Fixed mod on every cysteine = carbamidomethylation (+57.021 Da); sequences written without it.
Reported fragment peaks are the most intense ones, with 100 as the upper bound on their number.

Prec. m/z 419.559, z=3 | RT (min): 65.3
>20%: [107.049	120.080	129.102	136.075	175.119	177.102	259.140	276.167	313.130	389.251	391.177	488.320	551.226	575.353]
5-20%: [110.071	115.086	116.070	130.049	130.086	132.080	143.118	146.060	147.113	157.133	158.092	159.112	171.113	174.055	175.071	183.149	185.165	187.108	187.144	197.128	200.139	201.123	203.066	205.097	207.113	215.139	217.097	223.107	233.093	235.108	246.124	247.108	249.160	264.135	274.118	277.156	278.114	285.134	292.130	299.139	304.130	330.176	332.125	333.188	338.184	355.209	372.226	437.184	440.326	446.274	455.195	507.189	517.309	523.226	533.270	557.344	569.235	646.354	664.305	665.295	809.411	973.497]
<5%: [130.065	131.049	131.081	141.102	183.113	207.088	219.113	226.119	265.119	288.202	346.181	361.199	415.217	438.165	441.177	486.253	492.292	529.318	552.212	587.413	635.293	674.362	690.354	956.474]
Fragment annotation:
  175.119 y1
  276.167 y2
  389.251 y3
  488.320 y4
  575.353 y5
  292.130 b2
  455.195 b3
  569.235 b4
  158.092 y1-17
  259.140 y2-17
  372.226 y3-17
  557.344 y5-18
  274.118 b2-18
  437.184 b3-18
  438.165 b3-17
  551.226 b4-18
  552.212 b4-17
  664.305 b5-18
  665.295 b5-17
  264.135 a2
  441.177 int(YYN)
  136.075 imm Y
Possible sequences:
#1 QYYNISVLTR, near certain
PTMs: none; Calculated mass: 1255.6561 Da; Backbone bonds with an ion: 8 of 9; Measured neutral mass: 1255.655 Da

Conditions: Sample from Lathyrus oleraceus. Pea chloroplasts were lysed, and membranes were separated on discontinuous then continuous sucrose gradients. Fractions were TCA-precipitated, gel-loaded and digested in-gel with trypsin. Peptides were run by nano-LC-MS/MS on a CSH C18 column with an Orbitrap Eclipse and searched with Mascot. Sample conditions: material: chloroplast membrane fraction; extract: sucrose gradient membrane fraction, in-gel tryptic digest. The sample was digested using trypsin. The measurements were made on Orbitrap Eclipse.